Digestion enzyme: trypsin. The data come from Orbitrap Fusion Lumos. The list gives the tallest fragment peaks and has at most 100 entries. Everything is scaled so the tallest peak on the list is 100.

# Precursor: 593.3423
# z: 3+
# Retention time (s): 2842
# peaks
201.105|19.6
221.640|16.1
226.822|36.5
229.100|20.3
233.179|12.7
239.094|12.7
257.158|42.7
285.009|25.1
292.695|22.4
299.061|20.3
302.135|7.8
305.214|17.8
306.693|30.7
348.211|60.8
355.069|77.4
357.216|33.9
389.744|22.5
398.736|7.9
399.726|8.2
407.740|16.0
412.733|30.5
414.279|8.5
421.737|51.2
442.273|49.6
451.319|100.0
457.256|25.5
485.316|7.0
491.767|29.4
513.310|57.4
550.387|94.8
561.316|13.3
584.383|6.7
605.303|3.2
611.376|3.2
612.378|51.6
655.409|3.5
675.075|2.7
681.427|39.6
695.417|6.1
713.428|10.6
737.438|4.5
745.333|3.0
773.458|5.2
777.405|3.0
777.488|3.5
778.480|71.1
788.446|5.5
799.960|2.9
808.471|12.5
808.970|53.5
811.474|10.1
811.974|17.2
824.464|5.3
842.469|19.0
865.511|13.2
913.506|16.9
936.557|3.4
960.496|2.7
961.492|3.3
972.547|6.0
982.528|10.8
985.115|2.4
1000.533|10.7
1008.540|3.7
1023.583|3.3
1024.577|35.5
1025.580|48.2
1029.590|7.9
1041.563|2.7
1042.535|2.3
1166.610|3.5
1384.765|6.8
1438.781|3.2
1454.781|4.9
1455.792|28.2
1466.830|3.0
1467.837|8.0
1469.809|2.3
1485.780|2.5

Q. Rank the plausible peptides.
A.
1. [TMTpro]-HAVTEASPMVK[TMTpro] (confident)

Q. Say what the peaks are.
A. int. PM-CO at 201.105 | b1 2+ at 221.640 | int. PM at 229.100 | b2 2+ at 257.158 | int. TEA at 302.135 | whole tag at 305.214 | b3 2+ at 306.693 | b4-H2O 2+ at 348.211 | b4 2+ at 357.216 | y4 2+ at 389.744 | b5-H2O 2+ at 412.733 | a1 at 414.279 | b5 2+ at 421.737 | b1 at 442.273 | y1 at 451.319 | b6 2+ at 457.256 | a2 at 485.316 | b7-H2O 2+ at 491.767 | b2 at 513.310 | y2 at 550.387 | a3 at 584.383 | b3 at 612.378 | y3 at 681.427 | b4-H2O at 695.417 | b4 at 713.428 | y4 at 778.480 | b5-H2O at 824.464 | b5 at 842.469 | y5 at 865.511 | b6 at 913.506 | y6 at 936.557 | a7 at 972.547 | b7-H2O at 982.528 | b7 at 1000.533